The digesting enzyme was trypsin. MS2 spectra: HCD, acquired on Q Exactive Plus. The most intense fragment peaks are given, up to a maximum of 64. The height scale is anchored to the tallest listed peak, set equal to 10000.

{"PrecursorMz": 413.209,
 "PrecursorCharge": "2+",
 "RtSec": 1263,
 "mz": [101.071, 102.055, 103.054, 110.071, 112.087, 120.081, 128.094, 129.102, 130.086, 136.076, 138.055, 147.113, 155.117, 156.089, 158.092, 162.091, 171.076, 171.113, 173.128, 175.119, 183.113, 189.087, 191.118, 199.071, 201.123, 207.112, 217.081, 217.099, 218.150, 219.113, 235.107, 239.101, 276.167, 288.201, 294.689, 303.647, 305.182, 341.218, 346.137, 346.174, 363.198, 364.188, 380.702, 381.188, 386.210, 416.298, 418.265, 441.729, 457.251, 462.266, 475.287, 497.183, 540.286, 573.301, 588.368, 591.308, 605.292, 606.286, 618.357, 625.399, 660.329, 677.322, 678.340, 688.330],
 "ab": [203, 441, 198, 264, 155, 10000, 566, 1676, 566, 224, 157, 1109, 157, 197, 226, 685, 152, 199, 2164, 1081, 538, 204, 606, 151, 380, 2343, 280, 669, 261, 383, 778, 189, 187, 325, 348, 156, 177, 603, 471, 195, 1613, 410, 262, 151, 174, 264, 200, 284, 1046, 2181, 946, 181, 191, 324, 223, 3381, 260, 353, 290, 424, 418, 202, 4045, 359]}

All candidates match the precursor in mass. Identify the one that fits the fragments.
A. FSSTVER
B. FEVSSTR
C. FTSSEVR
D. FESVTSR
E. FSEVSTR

E, namely FSEVSTR. Matched ions (b and y): 4 for A, 4 for B, 2 for C, 4 for D and 7 for E.

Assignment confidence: 99%
Matched peaks:
102.06 immonium E
112.09 immonium R-NH3
120.08 immonium F
158.09 y1-NH3
171.08 int ST-H2O
175.12 y1
189.09 int ST
199.07 int SE-H2O
207.11 a2
217.08 int SE
217.10 b2-H2O
235.11 b2
276.17 y2
346.14 b3-H2O
346.17 y3-NH3
363.20 y3
462.27 y4
573.30 y5-H2O
591.31 y5
660.33 y6-H2O
678.34 y6